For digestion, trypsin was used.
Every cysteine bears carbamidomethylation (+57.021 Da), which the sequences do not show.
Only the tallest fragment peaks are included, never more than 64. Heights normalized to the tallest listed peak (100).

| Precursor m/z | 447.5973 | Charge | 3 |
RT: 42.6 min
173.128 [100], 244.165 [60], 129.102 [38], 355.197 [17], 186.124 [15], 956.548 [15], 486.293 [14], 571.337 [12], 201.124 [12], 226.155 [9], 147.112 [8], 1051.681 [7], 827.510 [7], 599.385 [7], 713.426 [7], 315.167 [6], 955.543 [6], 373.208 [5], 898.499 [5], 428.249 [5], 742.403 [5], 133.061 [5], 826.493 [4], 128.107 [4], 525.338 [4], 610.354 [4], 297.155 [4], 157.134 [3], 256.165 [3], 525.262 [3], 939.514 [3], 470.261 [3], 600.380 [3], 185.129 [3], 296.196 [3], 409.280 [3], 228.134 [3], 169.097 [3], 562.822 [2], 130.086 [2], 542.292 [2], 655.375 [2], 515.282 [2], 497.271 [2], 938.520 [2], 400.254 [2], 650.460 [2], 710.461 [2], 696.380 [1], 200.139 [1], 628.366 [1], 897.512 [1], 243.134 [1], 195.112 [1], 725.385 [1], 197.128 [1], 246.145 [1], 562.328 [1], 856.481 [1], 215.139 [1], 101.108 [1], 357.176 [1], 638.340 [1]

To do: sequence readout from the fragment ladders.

At charge 3+, a precursor m/z of 447.5973 gives a neutral mass of 1339.770 Da.

The y series is read from the C-terminus and starts from water plus a proton (19.018):
y1 147.112: +128.094 = K
y2 244.165: +97.053 = P
y3 373.208: +129.043 = E
y4 486.293: +113.085 = L/I
y6 713.426: +227.133 = a mass that would fit A + R, or L/I + N, or Q + V
y7 826.493: +113.067 = L/I
y8 955.543: +129.050 = E
Between the last y ion and the whole peptide (MH+): 385.23 = a gap (residues unknown)

b ions in order from the N-terminus, measured from a proton (1.007):
b2 201.124: +200.117 = a mass that would fit L/I + S, or T + V
b? 515.282: +314.158 = a mass that would fit K + W
b? 628.366: +113.084 = L/I
b? 742.403: +114.037 = N

b 201.124 plus y 955.543 differs from the neutral mass plus two protons by 185.12 = a mass that would fit G + K
b 742.403 plus y 486.293 differs from the neutral mass plus two protons by 113.09 = L/I

So far the sequence reads (200.117 Da)(185.12 Da)ELNLLEPK, with masses in place of the unread parts. I and L are not distinguished.

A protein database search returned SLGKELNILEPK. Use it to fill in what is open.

- SL: calculated 200.116, observed 200.117
- GK: calculated 185.116, observed 185.12
The peptide's calculated mass is 1339.771 Da.

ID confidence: very high, 99%
Interpreted peaks:
ion	m/z
imm. K	101.108
y1-H2O	129.102
y1-NH3	130.086
y1	147.112
a2	173.128
internal-GK	186.124
internal-LN-CO	200.139
b2	201.124
internal-EL-CO	215.139
y2-H2O	226.155
internal-LN	228.134
internal-EL	243.134
y2	244.165
internal-GKE-H2O	297.155
internal-GKE	315.167
y3-H2O	355.197
internal-ELN	357.176
y3	373.208
b8++	428.249
internal-ELNI	470.261
y4	486.293
b5-H2O	497.271
b5	515.282
y10-NH3++	562.328
b6-H2O	610.354
b6	628.366
y6	713.426
b7-NH3	725.385
b7	742.403
y7	826.493
y8-NH3	938.520
y8	955.543